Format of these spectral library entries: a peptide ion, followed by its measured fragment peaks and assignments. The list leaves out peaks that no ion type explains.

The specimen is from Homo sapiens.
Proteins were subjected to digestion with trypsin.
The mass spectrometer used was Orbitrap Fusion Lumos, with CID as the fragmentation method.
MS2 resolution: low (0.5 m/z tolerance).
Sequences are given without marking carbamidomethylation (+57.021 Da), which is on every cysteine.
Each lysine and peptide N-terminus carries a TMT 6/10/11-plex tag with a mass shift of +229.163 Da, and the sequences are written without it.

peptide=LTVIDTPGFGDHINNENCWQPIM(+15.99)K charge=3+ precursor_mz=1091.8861
733.50, 93 (y4)
741.97, 39 (b12^2)
771.54, 100 (b5)
798.43, 27 (b13^2)
855.53, 21 (b14^2)
861.50, 16 (y5)
872.58, 29 (b6)
964.96, 19 (y13^2)
977.11, 25 (b16^2)
1026.69, 10 (b8)
1034.13, 19 (b17^2)
1047.64, 27 (y6)
1114.06, 21 (b18^2)
1153.18, 14 (y17^2)
1201.73, 36 (y18^2)
1207.36, 32 (b19^2)
1252.14, 71 (y19^2)
1262.47, 29 (b20-H2O^2 or b20-NH3^2)
1271.18, 95 (b20^2)
1321.66, 22 (y8)
1345.83, 39 (b11)
1366.12, 14 (y21^2)
1376.23, 15 (b22^2)
1449.80, 20 (b23^2)
1482.73, 9 (b12)
1564.78, 11 (y10)
1678.78, 30 (y11)
Conf.: high, 99%

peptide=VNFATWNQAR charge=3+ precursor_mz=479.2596
246.14, 3 (y2)
331.26, 10 (b4^2)
337.79, 5 (y5^2)
374.21, 4 (y3)
381.82, 9 (b5^2)
388.28, 9 (y6^2)
443.39, 3 (b2)
465.83, 15 (b6-H2O^2)
473.39, 100 (p-H2O^3)
488.29, 16 (y4)
489.30, 1 (y4 13C)
522.87, 3 (b7-H2O^2)
586.86, 2 (b8-H2O^2)
590.35, 11 (b3)
595.93, 4 (b8^2)
631.42, 3 (b9^2)
661.44, 8 (b4)
674.35, 8 (y5)
675.33, 1 (y5 13C)
744.46, 2 (b5-H2O)
762.46, 5 (b5)
763.35, 1 (b5 13C)
775.37, 11 (y6)
776.35, 2 (y6 13C)
Conf.: high, 99%

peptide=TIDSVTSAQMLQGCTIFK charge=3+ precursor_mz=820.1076
376.28, 27 (y1)
377.31, 5 (y1 13C)
449.34, 5 (y5^2)
493.99, 16 (b8-H2O^2)
523.38, 100 (y2)
524.34, 34 (y2 13C)
632.58, 60 (b10^2)
636.48, 14 (y3)
637.48, 6 (y3 13C)
689.22, 40 (b11^2)
737.59, 12 (y4)
738.55, 5 (y4 13C)
745.50, 15 (b5)
746.47, 6 (b5 13C)
781.84, 62 (b13^2)
846.52, 10 (b6)
857.83, 18 (y13^2)
897.61, 9 (y5)
933.64, 8 (b7)
954.59, 36 (y6)
955.60, 24 (y6 13C)
968.97, 24 (b16^2)
1004.69, 13 (b8)
1005.61, 6 (b8 13C)
1082.72, 9 (y7)
1132.72, 11 (b9)
1133.74, 9 (b9 13C)
1376.81, 10 (b11)
Conf.: high, 99%

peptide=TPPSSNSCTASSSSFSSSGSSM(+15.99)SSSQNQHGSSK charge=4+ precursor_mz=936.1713
331.25, 11 (b1)
493.98, 5 (y7^2)
688.62, 13 (y11^2)
805.73, 14 (y13^2)
849.16, 16 (y14^2)
872.53, 100 (y6)
877.78, 35 (y15^2)
900.47, 6 (b7)
908.08, 7 (b16^2)
921.25, 17 (y16^2)
964.74, 19 (y17^2)
1008.27, 29 (y18^2)
1060.55, 4 (b8)
1081.80, 15 (y19^2)
1125.35, 11 (y20^2)
1168.78, 10 (y21^2)
1232.61, 11 (b10)
1233.60, 8 (b10 13C)
Conf.: high, 99%